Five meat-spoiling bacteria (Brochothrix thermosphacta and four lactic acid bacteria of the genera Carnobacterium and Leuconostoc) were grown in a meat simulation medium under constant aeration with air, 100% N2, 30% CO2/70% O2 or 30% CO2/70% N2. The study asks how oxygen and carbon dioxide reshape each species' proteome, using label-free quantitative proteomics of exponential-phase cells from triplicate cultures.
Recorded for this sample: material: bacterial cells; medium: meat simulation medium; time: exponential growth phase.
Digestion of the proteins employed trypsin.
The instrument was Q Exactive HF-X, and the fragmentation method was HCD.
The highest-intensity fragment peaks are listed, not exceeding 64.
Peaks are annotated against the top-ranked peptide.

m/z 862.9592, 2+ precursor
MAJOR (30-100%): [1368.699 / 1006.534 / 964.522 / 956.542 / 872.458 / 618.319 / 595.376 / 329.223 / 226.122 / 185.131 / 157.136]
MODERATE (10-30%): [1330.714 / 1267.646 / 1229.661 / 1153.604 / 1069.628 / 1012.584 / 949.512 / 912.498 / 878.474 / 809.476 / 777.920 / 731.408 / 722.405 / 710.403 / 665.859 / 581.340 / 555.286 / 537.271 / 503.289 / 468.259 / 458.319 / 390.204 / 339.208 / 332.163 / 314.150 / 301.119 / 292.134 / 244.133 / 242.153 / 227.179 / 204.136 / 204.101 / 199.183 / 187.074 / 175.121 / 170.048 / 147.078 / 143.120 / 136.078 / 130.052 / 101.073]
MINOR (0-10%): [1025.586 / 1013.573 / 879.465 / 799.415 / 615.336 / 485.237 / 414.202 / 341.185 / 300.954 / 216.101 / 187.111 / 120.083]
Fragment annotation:
204.136,y2
390.204,y4
503.289,y5
618.319,y6
731.408,y7
878.474,y8
949.512,y9
1006.534,y10
1153.604,y11
1267.646,y12
1368.699,y13
187.111,b2
244.133,b3
226.122,b3-H2O
339.208,b4-H2O
555.286,b6-NH3
120.083,immonium F
Best candidate: VSGITNFGAFIDLGEGK
Confidence: 99%
Lower-ranked matches: none found
PTMs: none
Precursor error: +14.9 ppm
Cleavages seen: 13 of 16
Neutral mass: 1723.904 Da
Order taken from the database: V1-S2, G14-E15, G16-K17